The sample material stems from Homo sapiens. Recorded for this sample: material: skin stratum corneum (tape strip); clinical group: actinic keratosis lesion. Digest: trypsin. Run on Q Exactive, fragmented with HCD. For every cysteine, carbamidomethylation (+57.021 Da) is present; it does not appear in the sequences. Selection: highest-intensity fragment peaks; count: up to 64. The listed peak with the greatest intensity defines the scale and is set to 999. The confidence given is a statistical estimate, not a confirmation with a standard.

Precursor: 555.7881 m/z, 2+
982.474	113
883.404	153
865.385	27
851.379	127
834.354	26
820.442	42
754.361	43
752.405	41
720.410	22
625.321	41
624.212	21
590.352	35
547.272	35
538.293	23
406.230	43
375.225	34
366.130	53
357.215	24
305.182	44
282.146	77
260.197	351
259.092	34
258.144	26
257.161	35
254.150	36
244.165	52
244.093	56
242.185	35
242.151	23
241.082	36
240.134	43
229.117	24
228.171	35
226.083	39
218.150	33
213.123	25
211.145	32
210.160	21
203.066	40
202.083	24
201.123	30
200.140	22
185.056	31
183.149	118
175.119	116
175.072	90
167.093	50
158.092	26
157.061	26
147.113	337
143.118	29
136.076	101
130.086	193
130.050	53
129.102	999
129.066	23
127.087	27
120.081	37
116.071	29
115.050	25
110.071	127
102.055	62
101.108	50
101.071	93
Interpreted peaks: 101.108 [a1] | 102.055 [imm E] | 129.102 [y1-H2O] | 130.086 [y1-NH3] | 136.076 [imm Y] | 147.113 [y1] | 210.160 [b2-H2O] | 211.145 [b2-NH3] | 228.171 [b2] | 242.185 [y2-H2O] | 260.197 [y2] | 357.215 [b3] | 366.130 [internal-SYD] | 375.225 [y3] | 538.293 [y4] | 547.272 [parent-NH3^2] | 625.321 [y5] | 754.361 [y6] | 834.354 [b7-NH3] | 851.379 [b7] | 883.404 [y7] | 982.474 [y8]
Interpretation: KVEESYDLK
How sure: 99%
Modified residues: none | Share of listed intensity explained: 61% | Cleavages seen: 8 of 8